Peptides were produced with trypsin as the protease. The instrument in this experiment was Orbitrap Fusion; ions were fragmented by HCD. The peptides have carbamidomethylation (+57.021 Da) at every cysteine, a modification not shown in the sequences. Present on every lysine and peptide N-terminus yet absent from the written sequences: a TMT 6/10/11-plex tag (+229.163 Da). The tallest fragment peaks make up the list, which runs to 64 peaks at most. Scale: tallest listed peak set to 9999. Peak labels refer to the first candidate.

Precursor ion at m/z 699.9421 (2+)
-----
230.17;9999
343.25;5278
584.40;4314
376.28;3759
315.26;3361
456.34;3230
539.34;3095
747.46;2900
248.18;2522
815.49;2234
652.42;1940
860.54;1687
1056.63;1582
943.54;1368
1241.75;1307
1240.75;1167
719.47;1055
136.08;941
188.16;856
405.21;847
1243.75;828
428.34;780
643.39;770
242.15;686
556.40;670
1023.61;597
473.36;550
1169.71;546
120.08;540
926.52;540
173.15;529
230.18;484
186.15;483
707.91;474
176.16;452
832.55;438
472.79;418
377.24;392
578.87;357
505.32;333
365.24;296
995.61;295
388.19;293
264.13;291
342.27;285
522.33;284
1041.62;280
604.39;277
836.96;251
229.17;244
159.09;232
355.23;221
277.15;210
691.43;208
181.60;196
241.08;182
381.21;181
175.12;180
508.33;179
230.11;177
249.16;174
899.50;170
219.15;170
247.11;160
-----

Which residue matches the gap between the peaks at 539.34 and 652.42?
A residue mass of 113.08, that of leucine or isoleucine (L/I), matches the observed gap of 113.08.

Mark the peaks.
376.28 y1 +K, 539.34 y2 +Y, 652.42 y3 +L, 815.49 y4 +Y, 943.54 y5 +Q, 1056.63 y6 +L, 343.25 b1 +L, 456.34 b2 +L, 584.40 b3 +Q, 747.46 b4 +Y, 860.54 b5 +L, 1023.61 b6 +Y, 926.52 y5-NH3, 315.26 a1, 428.34 a2, 556.40 a3, 719.47 a4, 832.55 a5, 995.61 a6, 691.43 precursor-NH3^2, 242.15 internal-LQ, 249.16 internal-YL-CO, 277.15 internal-YL, 405.21 internal-LQY, 136.08 immonium Y, 230.17 whole tag

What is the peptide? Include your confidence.
LLQYLYK
Estimated probability: 99%

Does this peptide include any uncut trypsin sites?
No missed cleavages.

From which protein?
Heat shock 70 kDa protein 13 (Hspa13, O35162), residues 263 to 269.

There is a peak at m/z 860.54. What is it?
The peak at m/z 860.54 belongs to b5, i.e. the first 5 residues (LLQYL), charge 1+.